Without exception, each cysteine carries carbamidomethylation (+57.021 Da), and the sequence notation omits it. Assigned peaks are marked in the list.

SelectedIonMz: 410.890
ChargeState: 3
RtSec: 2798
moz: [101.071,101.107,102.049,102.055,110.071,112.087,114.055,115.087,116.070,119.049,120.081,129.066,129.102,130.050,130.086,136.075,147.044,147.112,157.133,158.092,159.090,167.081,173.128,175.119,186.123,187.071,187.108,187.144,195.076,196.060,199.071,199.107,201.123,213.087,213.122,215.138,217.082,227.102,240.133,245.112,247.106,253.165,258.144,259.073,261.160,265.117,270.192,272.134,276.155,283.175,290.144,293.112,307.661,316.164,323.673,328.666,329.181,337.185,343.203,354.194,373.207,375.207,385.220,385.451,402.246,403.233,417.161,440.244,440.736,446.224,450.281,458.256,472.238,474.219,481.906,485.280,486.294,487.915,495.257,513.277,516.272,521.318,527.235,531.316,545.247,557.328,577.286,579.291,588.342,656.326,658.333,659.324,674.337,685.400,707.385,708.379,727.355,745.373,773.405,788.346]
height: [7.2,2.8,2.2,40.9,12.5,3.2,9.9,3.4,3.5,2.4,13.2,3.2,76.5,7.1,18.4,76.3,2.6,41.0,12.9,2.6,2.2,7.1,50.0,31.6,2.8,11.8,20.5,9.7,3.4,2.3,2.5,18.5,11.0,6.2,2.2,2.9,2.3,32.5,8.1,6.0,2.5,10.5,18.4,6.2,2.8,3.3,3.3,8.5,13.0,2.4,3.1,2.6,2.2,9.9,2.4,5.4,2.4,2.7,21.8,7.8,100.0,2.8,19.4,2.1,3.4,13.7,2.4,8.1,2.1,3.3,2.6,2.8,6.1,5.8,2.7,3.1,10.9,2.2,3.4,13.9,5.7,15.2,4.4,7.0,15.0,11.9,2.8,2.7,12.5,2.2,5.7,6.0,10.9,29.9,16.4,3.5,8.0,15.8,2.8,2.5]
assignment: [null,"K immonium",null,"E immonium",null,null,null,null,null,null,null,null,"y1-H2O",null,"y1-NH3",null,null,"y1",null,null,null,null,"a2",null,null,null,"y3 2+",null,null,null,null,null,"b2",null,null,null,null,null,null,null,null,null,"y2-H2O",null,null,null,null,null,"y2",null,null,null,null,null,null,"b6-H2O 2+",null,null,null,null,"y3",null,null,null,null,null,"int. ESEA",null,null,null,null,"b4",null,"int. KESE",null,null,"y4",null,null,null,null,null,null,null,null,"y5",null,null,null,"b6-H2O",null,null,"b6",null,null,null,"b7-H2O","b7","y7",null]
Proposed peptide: SLKESEALPEK (99%)
Molecular formula: C53H91N13O20
Monoisotopic mass: 1229.6503 Da
Explained intensity: 43%
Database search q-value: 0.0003
Precursor neutral mass: 1229.648 Da
Order not fixed by the main ion series: S1-L2, K3-E4, S5-E6

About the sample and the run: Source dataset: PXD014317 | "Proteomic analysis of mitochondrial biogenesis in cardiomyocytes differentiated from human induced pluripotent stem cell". The study's record names Homo sapiens and Mus musculus. Sample details: material: heart; time: neonatal (postnatal day 1); extract: mitochondria-enriched protein extract. Peptides were generated by digestion with trypsin. Tandem mass spectra were obtained on Q Exactive.